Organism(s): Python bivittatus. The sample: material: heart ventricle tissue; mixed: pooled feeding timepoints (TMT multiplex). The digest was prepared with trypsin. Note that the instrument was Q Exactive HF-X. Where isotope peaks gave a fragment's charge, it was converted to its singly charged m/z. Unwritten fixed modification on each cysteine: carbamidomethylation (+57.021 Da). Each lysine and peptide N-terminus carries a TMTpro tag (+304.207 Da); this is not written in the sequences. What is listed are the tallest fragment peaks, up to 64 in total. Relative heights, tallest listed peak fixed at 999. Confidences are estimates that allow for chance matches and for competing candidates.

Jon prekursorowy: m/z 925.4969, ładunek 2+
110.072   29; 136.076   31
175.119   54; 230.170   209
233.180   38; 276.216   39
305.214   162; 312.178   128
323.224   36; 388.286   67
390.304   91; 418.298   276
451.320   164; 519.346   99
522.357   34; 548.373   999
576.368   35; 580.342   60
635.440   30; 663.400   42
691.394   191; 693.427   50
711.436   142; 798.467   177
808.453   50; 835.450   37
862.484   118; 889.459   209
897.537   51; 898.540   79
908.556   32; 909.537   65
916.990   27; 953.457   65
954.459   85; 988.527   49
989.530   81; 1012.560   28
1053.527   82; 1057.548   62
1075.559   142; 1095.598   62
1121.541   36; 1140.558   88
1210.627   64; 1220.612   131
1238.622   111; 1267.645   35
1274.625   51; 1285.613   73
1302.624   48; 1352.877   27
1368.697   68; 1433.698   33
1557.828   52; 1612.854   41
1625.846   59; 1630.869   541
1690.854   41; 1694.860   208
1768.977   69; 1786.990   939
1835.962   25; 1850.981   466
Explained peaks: 548.373 is y2; 418.298 is b1; 889.459 is b6-64; 691.394 is b4; 798.467 is y4; 451.320 is y1; 305.214 is intact tag; 1075.559 is b8-64; 711.436 is y3; 1238.622 is b9-64; 519.346 is b2; 390.304 is a1; 1368.697 is y10-64; 953.457 is b6; 1210.627 is y8-64; 1095.598 is y7-64; 897.537 is y5; 1274.625 is y8; 693.427 is y3-18; 988.527 is b7-64; 1302.624 is b9; 663.400 is a4; 1121.541 is b8-18; 576.368 is b3; 1267.645 is y9-64; 136.076 is immonium Y; 1012.560 is y6; 916.990 is prec-17(2+)
Hits:
1. LTGDM(+15.99)DVSYPK [almost certain]
Modifications: oxidation on M5; Formula: C69[13C]14H134N14[15N]4O26S; Monoisotopic mass: 1848.9788 Da; Precursor mass error: +0.2 ppm; Explained intensity: 45%; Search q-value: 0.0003; Source protein: LOW QUALITY PROTEIN: neuroblast differentiation-associated protein AHNAK-like (LOC103063636, A0A9F5N5L0); Protein positions: 169-179